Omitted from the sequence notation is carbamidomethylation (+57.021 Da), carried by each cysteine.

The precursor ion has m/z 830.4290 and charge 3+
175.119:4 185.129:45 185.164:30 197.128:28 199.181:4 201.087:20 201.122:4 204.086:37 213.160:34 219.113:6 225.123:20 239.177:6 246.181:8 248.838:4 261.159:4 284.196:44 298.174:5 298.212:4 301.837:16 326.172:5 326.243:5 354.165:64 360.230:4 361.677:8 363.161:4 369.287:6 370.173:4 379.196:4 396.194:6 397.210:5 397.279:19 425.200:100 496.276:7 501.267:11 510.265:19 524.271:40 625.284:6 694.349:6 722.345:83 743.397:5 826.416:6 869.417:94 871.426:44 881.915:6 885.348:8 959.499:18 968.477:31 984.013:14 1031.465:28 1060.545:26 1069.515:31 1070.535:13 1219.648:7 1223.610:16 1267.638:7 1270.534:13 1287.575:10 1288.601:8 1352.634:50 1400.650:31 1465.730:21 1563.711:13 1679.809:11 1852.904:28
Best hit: [Gln->pyro-Glu]-QLEAVLSDGKIEYTEDLENLVK (firm, 99%)
Modifications: cyclisation to pyroglutamate on the N-terminus; Chemical formula: C110H177N25O40; Theoretical neutral mass: 2488.2585 Da; Backbone bonds with an ion: 11 of 21; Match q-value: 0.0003; Species: Sordaria macrospora
Labelled peaks:
- b4+, 425.200
- b3+, 354.165
- y11+, 1352.634
- int. AVL, 284.196
- b5+, 524.271
- a2+, 197.128
- y16+, 1852.904
- y9+, 1060.545
- y12+, 1465.730
- b2+, 225.123
- y8+, 959.499
- y10+, 1223.610
- y2+, 246.181
- a5+, 496.276
- a3+, 326.172

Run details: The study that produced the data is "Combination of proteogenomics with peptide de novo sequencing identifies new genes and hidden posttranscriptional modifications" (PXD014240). The material is from Sordaria macrospora. Experimental condition: strain: R19027 (wild type); genotype: wild type; genome: PRJNA391581; material: mycelium; time: 7 days; medium: BMM liquid medium; method: trypsin digestion, pH 8. Proteolysis was carried out with trypsin.